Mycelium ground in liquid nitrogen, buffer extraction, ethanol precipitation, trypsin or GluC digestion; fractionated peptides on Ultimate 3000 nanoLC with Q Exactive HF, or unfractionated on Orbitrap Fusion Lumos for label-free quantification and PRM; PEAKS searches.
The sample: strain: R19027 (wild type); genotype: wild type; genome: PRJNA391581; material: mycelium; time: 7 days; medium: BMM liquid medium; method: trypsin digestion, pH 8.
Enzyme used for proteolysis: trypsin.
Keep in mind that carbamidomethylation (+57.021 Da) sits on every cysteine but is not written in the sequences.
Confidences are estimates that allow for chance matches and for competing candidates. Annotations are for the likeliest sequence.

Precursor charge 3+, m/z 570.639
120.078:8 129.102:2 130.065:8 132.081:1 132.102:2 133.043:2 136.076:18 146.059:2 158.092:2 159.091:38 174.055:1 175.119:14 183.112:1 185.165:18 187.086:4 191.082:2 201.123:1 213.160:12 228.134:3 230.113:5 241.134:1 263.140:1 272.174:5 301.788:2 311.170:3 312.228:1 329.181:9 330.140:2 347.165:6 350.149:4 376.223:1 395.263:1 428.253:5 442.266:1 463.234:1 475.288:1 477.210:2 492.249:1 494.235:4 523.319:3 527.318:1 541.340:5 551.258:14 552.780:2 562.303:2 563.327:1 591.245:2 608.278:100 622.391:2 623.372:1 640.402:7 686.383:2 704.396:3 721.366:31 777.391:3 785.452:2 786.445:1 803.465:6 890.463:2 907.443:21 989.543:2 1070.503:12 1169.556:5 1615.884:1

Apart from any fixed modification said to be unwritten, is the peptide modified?
No reportable modification.

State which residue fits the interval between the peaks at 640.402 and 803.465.
The observed gap, 163.063, agrees with the residue mass of tyrosine (Y), 163.063.

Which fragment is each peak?
175.119 → y1
347.165 → y3
494.235 → y4
551.258 → y5
608.278 → y6
721.366 → y7
907.443 → y8
1070.503 → y9
213.160 → b2
312.228 → b3
640.402 → b6
803.465 → b7
989.543 → b8
158.092 → y1-NH3
330.140 → y3-NH3
477.210 → y4-NH3
395.263 → b4-H2O
523.319 → b5-H2O
622.391 → b6-H2O
623.372 → b6-NH3
785.452 → b7-H2O
786.445 → b7-NH3
185.165 → a2
183.112 → internal-VT-H2O
201.123 → internal-VT
228.134 → internal-QV
230.113 → internal-TQ
263.140 → internal-VY
311.170 → internal-VTQ-H2O
329.181 → internal-VTQ
350.149 → internal-YW
428.253 → internal-VVTQ
463.234 → internal-YWI
562.303 → internal-VYWI
136.076 → imm. Y
159.091 → imm. W

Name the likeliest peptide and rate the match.
LVVTQVYWIGGFGDR - 99%